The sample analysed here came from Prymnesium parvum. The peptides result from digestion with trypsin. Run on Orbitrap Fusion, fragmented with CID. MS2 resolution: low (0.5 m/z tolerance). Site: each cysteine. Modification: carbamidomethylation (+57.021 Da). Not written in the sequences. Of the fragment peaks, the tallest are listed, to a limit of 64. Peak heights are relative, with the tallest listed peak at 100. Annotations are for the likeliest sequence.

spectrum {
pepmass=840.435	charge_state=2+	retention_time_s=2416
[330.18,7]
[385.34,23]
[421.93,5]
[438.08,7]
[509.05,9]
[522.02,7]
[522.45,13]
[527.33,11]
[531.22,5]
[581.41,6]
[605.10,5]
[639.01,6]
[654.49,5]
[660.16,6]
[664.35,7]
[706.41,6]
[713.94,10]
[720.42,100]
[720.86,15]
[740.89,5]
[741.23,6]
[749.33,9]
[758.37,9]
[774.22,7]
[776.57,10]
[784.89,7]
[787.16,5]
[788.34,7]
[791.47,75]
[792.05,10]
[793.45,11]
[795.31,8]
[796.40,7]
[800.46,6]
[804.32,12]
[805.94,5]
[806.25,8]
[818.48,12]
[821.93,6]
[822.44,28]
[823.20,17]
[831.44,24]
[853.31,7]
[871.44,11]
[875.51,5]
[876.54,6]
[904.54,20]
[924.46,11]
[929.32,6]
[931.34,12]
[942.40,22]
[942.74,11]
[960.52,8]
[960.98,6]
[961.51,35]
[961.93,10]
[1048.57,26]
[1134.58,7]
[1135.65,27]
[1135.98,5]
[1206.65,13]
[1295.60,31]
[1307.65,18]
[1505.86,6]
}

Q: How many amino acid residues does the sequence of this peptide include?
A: It contains 17 residues.

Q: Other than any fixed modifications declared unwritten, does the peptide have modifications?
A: Nope.

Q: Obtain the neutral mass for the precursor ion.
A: 1678.855 Da. Working: subtract the proton mass 1.00728 from the m/z, then multiply by 2.

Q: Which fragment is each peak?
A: 385.34 [y_3], 522.45 [y_4], 527.33 [b_6-H2O], 654.49 [y_13++], 720.42 [y_6], 758.37 [b_9-H2O], 791.47 [y_7], 831.44 [precursor-H2O++], 871.44 [b_10-H2O], 904.54 [y_8], 942.40 [b_11-H2O], 960.52 [b_11], 961.51 [y_9], 1048.57 [y_10], 1135.65 [y_11], 1206.65 [y_12], 1295.60 [b_14], 1307.65 [y_13], 1505.86 [b_16]

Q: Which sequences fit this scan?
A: AATETASSGLAPTHPIR - very high